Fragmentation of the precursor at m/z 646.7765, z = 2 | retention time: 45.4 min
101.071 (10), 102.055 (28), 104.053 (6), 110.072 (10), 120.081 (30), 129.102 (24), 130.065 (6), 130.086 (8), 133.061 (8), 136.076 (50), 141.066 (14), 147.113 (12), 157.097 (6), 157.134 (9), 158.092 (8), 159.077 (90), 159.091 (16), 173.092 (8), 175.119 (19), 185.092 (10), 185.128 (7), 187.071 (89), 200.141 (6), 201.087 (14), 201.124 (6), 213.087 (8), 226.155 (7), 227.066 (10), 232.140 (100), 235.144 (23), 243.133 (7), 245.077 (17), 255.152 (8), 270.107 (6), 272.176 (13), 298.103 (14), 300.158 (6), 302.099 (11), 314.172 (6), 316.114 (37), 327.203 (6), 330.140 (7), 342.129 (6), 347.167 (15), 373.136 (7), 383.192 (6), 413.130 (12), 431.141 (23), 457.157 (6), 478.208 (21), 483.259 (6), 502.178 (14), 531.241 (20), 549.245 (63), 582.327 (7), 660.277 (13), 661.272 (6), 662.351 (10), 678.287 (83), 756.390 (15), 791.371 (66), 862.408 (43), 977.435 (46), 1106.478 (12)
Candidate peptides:
1. DAEDALEAMDGR (confident)
Modifications: none; Elemental formula: C50H81N15O23S; Precursor mass error: +2.6 ppm; Share of listed intensity explained: 70%; Backbone bonds with an ion: 10 of 11; Measured neutral mass: 1291.538 Da; Residues whose order the peaks leave open: D1-A2
Assignments:
101.071 10 n/a
102.055 28 immonium E
104.053 6 immonium M
110.072 10 n/a
120.081 30 n/a
129.102 24 n/a
130.065 6 n/a
130.086 8 n/a
133.061 8 n/a
136.076 50 n/a
141.066 14 n/a
147.113 12 n/a
157.097 6 n/a
157.134 9 internal AL-CO
158.092 8 y1-NH3
159.077 90 a2
159.091 16 n/a
173.092 8 internal AE-CO
175.119 19 y1
185.092 10 n/a
185.128 7 internal AL
187.071 89 b2
200.141 6 n/a
201.087 14 internal AE
201.124 6 n/a
213.087 8 n/a
226.155 7 n/a
227.066 10 internal ED-H2O
232.140 100 y2
235.144 23 n/a
243.133 7 internal LE
245.077 17 internal ED
255.152 8 n/a
270.107 6 n/a
272.176 13 n/a
298.103 14 b3-H2O
300.158 6 internal DAL
302.099 11 n/a
314.172 6 internal ALE
316.114 37 b3
327.203 6 n/a
330.140 7 y3-NH3
342.129 6 n/a
347.167 15 y3
373.136 7 n/a
383.192 6 n/a
413.130 12 b4-H2O
431.141 23 b4
457.157 6 n/a
478.208 21 y4
483.259 6 n/a
502.178 14 b5
531.241 20 n/a
549.245 63 y5
582.327 7 n/a
660.277 13 y6-H2O
661.272 6 n/a
662.351 10 n/a
678.287 83 y6
756.390 15 n/a
791.371 66 y7
862.408 43 y8
977.435 46 y9
1106.478 12 y10

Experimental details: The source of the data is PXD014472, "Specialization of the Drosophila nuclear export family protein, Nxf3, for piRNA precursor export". Sample organism: Drosophila melanogaster. Recorded for this sample: strain: w1118; material: ovary; genotype: wild type (control); time: 3-5 days old; treatment: Nxf3 immunoprecipitation; extract: anti-Nxf3 immunoprecipitate, on-bead trypsin digest. Proteolysis was carried out with trypsin. Fragmentation was carried out by HCD, with Q Exactive HF as the instrument.